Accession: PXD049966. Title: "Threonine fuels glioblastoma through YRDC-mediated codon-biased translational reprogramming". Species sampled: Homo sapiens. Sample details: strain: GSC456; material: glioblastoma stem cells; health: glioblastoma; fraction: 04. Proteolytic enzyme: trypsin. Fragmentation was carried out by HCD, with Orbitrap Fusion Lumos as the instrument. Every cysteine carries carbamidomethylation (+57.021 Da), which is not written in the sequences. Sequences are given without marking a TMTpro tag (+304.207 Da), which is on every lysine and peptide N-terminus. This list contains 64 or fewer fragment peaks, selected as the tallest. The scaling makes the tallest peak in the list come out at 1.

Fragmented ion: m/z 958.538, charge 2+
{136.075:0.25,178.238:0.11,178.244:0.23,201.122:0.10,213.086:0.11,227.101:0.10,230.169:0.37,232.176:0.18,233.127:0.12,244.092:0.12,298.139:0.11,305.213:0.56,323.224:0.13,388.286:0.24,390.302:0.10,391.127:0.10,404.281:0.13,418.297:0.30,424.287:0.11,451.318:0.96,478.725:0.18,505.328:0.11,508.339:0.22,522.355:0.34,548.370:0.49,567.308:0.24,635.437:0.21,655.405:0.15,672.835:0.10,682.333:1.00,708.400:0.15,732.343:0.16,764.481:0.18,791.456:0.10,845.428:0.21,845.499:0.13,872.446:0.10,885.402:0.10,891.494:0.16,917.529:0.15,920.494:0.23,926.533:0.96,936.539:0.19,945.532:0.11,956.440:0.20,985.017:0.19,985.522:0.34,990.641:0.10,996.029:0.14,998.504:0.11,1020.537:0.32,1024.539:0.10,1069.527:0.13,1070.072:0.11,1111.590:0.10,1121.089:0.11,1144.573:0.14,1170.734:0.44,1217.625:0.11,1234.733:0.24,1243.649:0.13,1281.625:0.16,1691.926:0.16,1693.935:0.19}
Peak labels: 451.318 y1, 522.355 y2, 635.437 y3, 764.481 y4, 990.641 y6, 1234.733 y8, 567.308 b2, 682.333 b3, 1281.625 b8, 505.328 y2-NH3, 1170.734 y8-CH4SO, 1217.625 b8-CH4SO, 424.287 a1, 926.533 parent-CH4SO²⁺, 305.213 whole tag
Putative peptide: FDDPM(+15.99)LLELAK
P(correct): 0.98
Mods: oxidation on M5; Chemical formula: C75[13C]14H144N14[15N]4O25S; Calculated mass: 1915.0622 Da; Matched intensity: 41%; Protein: 116 kDa U5 small nuclear ribonucleoprotein component (EFTUD2, Q15029); Residues: 953-963; Species: Homo sapiens; Observed mass: 1915.061 Da; Cleavage: one end was not made by the enzyme